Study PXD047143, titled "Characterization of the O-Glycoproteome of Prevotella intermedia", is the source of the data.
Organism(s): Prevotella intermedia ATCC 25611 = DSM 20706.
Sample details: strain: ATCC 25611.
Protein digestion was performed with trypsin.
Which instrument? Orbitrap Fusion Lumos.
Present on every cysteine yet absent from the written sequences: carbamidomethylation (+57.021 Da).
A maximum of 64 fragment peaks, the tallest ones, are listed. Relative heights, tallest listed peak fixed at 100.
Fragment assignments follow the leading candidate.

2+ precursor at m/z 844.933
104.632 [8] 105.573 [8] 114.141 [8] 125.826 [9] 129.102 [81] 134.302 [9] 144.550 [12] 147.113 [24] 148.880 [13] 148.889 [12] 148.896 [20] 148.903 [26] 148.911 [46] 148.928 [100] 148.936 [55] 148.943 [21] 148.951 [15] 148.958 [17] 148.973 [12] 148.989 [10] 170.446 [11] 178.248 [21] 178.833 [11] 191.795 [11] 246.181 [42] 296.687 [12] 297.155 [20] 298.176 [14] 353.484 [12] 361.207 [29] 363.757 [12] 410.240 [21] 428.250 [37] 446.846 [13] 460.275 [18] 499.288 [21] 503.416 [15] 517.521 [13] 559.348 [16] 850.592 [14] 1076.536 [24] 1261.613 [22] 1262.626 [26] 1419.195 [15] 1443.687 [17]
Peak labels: y1 147.113, y2 246.181, y3 361.207, y4 460.275, y5 559.348, y10 1076.536, y12 1261.613, b4 428.250, b5 499.288, b14 1443.687, y1-18 129.102, b3-18 297.155, b4-18 410.240, y12 M+1 1262.626
Assignment: ADKLANGSNQMVVDVK (0.99)
Modifications: none; Elemental formula: C70H121N21O25S; Theoretical neutral mass: 1687.8563 Da; Observed mass: 1687.851 Da